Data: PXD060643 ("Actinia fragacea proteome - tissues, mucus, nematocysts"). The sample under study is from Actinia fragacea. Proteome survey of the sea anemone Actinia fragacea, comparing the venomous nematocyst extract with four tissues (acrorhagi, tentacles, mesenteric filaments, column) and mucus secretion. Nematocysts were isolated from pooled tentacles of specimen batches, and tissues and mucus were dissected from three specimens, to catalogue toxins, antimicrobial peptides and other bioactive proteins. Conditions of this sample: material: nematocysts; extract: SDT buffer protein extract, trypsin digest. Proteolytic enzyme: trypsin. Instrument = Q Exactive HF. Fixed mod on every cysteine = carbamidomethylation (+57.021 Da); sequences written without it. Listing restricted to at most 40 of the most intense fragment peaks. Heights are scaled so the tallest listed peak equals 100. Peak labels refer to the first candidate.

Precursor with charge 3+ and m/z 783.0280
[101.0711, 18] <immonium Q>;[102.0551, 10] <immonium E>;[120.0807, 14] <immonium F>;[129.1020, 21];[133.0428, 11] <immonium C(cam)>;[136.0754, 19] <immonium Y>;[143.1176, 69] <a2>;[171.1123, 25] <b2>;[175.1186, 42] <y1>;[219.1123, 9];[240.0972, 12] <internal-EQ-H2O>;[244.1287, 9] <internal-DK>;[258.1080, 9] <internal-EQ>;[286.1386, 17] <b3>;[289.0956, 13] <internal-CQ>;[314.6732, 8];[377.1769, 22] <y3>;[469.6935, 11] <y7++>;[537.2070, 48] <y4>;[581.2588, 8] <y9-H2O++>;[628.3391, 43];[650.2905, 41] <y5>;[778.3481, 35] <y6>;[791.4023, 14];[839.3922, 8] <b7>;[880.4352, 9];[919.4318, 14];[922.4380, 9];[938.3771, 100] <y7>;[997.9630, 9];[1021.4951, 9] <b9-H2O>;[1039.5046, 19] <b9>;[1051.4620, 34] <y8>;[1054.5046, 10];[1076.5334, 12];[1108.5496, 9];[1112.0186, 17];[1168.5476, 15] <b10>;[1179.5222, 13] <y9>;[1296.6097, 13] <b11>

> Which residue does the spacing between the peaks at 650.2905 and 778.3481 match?
The observed gap, 128.0576, agrees with the residue mass of glutamine (Q), 128.0586.

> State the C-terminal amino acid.
Arginine, i.e. R.

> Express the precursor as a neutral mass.
Applying (m/z − 1.00728) × 3 yields 2346.062 Da.

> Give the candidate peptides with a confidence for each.
GIDYDKFTVEQICQLCSDR
Probability correct: 0.99

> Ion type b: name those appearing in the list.
b2, b3, b7, b9, b10 and b11.